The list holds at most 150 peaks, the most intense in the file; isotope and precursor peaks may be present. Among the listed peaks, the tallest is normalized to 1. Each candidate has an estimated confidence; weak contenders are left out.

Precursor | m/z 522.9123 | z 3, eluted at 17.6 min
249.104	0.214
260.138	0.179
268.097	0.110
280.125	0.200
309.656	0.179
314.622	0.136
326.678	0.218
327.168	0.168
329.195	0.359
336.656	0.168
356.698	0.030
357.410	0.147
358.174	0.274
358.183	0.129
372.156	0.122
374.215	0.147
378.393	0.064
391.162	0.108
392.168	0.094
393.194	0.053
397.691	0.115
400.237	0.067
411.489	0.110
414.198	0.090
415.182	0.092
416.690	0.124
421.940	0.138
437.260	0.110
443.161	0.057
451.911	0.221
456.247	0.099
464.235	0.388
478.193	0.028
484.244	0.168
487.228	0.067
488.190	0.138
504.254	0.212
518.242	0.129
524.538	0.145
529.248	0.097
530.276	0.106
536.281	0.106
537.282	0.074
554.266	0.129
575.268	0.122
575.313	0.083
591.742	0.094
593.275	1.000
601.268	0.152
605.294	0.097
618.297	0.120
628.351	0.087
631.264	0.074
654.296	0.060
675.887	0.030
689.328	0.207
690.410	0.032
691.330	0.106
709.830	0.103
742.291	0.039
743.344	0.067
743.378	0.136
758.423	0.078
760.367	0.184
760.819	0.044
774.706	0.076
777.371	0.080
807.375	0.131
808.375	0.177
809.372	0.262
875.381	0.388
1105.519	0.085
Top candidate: M[+15.9949]KDLNAADVEAAM[+15.9949]R [confident, 99%]
Chemical formula: C62H107N19O24S2; Precursor error: -1.7 ppm; Intensity explained: 43%; Protein: Large ribosomal subunit protein uL11 (rplK, Q57CP4); Observed mass: 1565.715 Da
Identified fragments: 593.275 y5, 464.235 y4, 875.381 b8, 329.195 y3-CH4SO, 504.254 b4, 689.328 b6, 760.367 b7, 309.656 b5 2+, 327.168 b3-CH4SO, 336.656 b6-NH3 2+, 601.268 b5-NH3, 743.378 y7-CH4SO, 807.375 y7, 372.156 int. NAAD, 575.268 y5-H2O, 618.297 b5, 391.162 b3, 414.198 int. DLNA, 487.228 b4-NH3, 743.344 b7-NH3, 393.194 y3

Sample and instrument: Sample species: Brucella abortus. Sample conditions: material: cell lysate; extract: Strep-tag affinity pull-down of MpcA (MagStrep XT beads). Digestion enzyme: trypsin. Instrument for these spectra: timsTOF Pro.